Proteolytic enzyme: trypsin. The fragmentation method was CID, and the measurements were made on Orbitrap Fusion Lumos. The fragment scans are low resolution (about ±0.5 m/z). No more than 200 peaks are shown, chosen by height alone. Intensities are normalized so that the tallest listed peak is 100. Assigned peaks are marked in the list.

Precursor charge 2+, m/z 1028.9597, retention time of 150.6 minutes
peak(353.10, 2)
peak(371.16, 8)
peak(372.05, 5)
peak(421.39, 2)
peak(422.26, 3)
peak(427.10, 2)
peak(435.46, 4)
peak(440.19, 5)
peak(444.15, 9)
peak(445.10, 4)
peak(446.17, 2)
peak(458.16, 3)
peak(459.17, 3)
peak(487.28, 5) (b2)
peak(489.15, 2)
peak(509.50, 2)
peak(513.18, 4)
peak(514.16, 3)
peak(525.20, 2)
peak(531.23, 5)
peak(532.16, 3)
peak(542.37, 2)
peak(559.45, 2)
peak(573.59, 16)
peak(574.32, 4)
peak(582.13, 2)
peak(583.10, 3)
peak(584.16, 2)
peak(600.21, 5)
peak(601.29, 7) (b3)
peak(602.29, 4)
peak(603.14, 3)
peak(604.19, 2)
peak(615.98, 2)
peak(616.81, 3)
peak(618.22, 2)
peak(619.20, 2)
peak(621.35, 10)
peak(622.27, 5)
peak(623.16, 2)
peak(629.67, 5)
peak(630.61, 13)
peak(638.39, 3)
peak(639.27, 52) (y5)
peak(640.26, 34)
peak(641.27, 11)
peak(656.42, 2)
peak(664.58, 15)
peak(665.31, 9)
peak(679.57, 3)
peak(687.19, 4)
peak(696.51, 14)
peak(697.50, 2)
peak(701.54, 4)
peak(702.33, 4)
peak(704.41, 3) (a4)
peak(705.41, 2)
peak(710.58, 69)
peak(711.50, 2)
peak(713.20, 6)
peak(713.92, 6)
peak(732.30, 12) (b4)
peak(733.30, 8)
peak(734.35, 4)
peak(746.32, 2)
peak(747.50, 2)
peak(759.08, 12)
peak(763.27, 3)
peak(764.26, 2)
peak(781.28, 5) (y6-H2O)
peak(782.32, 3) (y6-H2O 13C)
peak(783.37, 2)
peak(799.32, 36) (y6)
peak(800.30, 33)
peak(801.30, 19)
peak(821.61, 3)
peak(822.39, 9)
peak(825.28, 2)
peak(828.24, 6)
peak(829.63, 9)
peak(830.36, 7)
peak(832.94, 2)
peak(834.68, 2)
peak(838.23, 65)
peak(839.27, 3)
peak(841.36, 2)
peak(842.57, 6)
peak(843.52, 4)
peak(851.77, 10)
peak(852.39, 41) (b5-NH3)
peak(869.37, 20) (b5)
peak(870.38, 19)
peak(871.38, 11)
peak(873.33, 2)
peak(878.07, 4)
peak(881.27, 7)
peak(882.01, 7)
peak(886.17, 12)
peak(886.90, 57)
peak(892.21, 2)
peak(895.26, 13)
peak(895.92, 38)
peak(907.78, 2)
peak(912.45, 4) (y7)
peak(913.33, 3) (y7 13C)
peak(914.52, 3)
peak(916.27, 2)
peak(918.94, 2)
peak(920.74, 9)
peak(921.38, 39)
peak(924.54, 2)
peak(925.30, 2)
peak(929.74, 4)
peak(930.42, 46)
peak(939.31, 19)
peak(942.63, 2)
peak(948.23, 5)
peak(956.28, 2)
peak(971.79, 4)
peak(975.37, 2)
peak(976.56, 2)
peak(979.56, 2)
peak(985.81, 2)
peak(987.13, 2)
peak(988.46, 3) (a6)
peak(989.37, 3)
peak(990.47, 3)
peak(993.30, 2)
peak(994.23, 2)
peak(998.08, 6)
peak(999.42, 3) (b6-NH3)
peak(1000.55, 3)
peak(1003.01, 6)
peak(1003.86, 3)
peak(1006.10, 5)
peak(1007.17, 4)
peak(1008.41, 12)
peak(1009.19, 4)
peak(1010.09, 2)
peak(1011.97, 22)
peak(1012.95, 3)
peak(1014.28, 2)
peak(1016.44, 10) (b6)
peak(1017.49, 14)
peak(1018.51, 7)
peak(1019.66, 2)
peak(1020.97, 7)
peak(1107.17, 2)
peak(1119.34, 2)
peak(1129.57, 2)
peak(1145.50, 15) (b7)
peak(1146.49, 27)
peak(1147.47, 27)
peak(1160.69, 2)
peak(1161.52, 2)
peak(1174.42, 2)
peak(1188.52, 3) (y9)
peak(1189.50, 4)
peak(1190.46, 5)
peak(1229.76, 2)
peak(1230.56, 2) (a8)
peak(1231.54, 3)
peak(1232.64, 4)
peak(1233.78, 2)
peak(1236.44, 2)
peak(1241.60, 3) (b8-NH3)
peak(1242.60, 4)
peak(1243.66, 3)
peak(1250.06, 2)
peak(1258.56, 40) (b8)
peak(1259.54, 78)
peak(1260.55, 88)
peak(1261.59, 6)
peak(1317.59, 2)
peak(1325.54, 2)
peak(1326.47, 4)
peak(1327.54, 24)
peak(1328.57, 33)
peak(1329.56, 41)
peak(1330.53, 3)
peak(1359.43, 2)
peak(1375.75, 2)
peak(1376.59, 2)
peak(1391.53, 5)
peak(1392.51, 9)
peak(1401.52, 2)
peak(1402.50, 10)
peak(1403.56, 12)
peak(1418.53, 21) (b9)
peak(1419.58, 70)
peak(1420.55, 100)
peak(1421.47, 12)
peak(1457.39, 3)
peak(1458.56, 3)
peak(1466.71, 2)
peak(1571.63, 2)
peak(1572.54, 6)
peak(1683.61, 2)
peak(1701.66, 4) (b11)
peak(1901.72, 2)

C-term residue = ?
Y (tyrosine).

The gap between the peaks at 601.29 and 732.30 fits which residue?
With a residue mass of 131.04, methionine (M) matches the gap of 131.01.

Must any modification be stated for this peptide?
Modified: yes (a TMT 6/10/11-plex tag on the N-terminus and carbamidomethylation on C9).

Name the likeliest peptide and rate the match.
[+229.1629]-QENMHFEIC[+57.0215]PWSSY [0.99]

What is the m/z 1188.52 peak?
m/z 1188.52 is due to y9, that is, the last 9 residues (FEICPWSSY), charge 1+.